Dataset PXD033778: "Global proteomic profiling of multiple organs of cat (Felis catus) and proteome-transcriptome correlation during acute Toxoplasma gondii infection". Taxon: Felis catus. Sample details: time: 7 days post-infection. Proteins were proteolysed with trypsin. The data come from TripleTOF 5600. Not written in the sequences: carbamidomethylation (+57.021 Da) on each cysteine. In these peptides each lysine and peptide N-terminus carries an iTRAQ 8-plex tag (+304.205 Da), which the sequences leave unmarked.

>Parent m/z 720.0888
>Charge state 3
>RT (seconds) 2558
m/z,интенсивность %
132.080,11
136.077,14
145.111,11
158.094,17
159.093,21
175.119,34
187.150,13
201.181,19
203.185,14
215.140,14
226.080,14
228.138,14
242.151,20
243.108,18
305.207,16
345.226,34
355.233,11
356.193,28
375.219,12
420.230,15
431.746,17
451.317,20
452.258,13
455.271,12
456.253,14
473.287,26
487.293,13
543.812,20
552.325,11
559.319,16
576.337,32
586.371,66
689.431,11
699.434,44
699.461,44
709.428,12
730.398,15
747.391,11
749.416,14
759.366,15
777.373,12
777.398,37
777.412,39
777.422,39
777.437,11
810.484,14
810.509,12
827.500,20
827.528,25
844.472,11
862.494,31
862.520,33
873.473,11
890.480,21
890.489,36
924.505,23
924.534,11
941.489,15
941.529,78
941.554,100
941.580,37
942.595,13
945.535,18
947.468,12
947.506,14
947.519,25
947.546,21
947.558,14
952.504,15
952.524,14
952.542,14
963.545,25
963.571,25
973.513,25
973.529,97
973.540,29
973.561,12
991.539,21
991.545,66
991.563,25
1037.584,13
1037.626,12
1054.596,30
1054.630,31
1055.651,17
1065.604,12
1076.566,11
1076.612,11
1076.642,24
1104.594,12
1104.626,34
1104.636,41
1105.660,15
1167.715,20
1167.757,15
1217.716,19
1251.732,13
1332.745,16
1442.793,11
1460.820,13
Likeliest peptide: RDSNLTLLNQLLQGLR (confident)
PTMs: only the fixed ones; Formula: C86[13C]7H164N29[15N]O28; Precursor mass error: -4.2 ppm; Explained intensity: 40%; Cleavages seen: 12 of 15; Source protein: Large ribosomal subunit protein bL17m (MRPL17, A0ABI7ZAB8); Organism: Felis catus; Observed mass: 2157.245 Da; Order not shown by the fragments: R1-D2, S3-N4, G14-L15
Identified fragments:
158.094	y1-NH3
175.119	y1
345.226	y3
355.233	internal QLL
356.193	internal LNQ
455.271	y4-H2O
456.253	y4-NH3
473.287	y4
543.812	b7-H2O 2+
559.319	b2-NH3
576.337	b2
586.371	y5
699.461	y6
730.398	b10 2+
749.416	a4
777.412	b4
810.484	y7-NH3
827.500	y7
873.473	b5-NH3
890.489	b5
924.534	y8-NH3
941.554	y8
963.545	a6
973.540	b6-H2O
991.545	b6
1037.626	y9-NH3
1054.630	y9
1076.642	a7
1104.636	b7
1167.715	y10
1217.716	b8
1251.732	y11-NH3
1442.793	b10-NH3